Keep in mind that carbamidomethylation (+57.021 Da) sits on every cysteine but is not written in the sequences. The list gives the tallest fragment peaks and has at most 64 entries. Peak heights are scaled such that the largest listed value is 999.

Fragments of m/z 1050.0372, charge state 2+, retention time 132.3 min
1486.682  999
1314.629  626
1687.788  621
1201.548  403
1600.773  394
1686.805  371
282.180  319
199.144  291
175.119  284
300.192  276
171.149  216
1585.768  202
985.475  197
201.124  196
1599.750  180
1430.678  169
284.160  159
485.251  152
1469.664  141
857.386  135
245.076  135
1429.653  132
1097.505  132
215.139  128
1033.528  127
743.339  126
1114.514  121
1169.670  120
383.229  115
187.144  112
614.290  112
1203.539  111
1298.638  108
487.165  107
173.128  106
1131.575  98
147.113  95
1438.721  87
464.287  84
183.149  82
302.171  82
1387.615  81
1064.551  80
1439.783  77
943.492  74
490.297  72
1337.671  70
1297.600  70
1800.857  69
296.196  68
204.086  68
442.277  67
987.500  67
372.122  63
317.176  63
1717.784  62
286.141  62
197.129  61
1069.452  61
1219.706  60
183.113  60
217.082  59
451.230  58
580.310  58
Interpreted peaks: y1 (175.119), y3 (485.251), y4 (614.290), y5 (743.339), y6 (857.386), y7 (985.475), y8 (1114.514), y9 (1201.548), y10 (1314.629), y11 (1429.653), y12 (1486.682), y13 (1599.750), y14 (1686.805), b2 (199.144), b3 (300.192), y8-NH3 (1097.505), y10-NH3 (1297.600), y12-NH3 (1469.664), b3-H2O (282.180), a2 (171.149), int. VT-CO (173.128), int. VT-H2O (183.113), int. TL-CO (187.144), int. TL-H2O (197.129), int. VT (201.124), int. TL (215.139), int. SE (217.082), int. TLS-H2O (284.160), int. LGD (286.141), int. TLS (302.171)
Likeliest peptide: VVTLSLGDLSEKNEEYFR
Est. probability: 99%
Other possibilities: none in contention
Modifications: none
Elemental formula: C93H147N23O32
Calculated monoisotopic mass: 2098.0582 Da
Cleavages seen: 15 of 17
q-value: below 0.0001
Source protein: Small ribosomal subunit protein eS1 (G4M051)
Protein positions: 66-83
Observed mass: 2098.060 Da

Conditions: The sample material stems from Schistosoma mansoni. Digestion protease: trypsin.